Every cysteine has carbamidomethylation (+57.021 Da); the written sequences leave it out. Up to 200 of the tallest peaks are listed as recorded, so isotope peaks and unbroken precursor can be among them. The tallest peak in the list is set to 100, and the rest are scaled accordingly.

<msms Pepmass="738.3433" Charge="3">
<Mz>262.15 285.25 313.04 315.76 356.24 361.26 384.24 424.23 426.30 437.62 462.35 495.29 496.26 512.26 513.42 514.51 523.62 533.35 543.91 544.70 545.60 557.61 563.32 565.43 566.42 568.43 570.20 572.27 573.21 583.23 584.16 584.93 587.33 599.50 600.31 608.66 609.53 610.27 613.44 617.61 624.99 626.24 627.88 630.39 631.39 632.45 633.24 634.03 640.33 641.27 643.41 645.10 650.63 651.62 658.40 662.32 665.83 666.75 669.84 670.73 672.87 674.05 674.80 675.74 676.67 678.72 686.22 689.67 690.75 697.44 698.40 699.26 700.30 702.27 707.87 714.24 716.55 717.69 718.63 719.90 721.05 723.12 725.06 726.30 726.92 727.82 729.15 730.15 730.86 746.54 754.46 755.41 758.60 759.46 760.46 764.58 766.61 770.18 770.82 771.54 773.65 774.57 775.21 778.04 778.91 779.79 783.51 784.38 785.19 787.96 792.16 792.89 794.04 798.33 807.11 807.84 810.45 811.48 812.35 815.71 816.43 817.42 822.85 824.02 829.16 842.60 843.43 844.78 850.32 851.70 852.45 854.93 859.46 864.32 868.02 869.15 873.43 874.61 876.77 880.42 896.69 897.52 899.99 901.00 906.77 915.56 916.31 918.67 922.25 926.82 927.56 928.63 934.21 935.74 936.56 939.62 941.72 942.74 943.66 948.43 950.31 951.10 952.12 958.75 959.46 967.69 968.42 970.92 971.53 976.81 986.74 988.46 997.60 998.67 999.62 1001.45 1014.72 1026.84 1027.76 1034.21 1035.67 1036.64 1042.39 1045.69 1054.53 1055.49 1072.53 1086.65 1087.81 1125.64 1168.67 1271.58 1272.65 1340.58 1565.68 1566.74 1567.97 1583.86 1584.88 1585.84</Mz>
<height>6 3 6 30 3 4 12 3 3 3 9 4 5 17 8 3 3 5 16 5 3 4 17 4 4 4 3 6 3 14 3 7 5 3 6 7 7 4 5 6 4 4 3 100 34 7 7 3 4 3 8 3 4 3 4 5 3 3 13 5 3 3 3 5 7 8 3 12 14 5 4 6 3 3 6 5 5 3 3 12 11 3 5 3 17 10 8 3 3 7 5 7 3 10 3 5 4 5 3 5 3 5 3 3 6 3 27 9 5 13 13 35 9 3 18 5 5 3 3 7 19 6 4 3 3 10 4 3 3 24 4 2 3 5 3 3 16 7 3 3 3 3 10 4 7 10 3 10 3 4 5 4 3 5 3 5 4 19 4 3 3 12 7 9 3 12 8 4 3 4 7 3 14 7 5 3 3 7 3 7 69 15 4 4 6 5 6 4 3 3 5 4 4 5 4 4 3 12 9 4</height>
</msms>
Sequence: GLAAAQAGGGGGEGNGDGGEPATVSR - 99%
PTMs: none; Calculated monoisotopic mass: 2212.0105 Da; Mass error: -1.1 ppm; Share of listed intensity explained: 32%; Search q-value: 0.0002; Taxon: Chlamydomonas reinhardtii; Residues whose order the peaks leave open: G1-A4, G11-E13, N15-G16, S25-R26
Marked peaks:
m/z 262.15: y_2
m/z 315.76: y_6(2+)
m/z 361.26: y_3
m/z 384.24: b_5
m/z 462.35: y_4
m/z 512.26: b_6
m/z 513.42: b_6 M+1
m/z 533.35: y_5
m/z 583.23: b_7
m/z 584.16: b_7 M+1
m/z 630.39: y_6
m/z 631.39: y_6 M+1
m/z 640.33: b_8
m/z 697.44: b_9
m/z 754.46: b_10
m/z 759.46: y_7
m/z 760.46: y_7 M+1
m/z 783.51: b_20-H2O(2+) or a_11
m/z 792.16: b_20(2+)
m/z 816.43: y_8
m/z 817.42: y_8 M+1
m/z 842.60: y_20-H2O(2+)
m/z 851.70: y_20(2+)
m/z 873.43: y_9
m/z 874.61: y_9 M+1
m/z 915.56: y_21(2+)
m/z 951.10: y_22(2+)
m/z 967.69: b_24-H2O(2+)
m/z 988.46: y_10
m/z 997.60: b_13
m/z 998.67: b_13 M+1
m/z 1054.53: b_14
m/z 1340.58: b_17

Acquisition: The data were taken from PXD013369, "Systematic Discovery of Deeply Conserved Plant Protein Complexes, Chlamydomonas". The sample under study is from Chlamydomonas reinhardtii. Proteins were digested with trypsin. Fragment masses are of low resolution, good to about 0.5 m/z.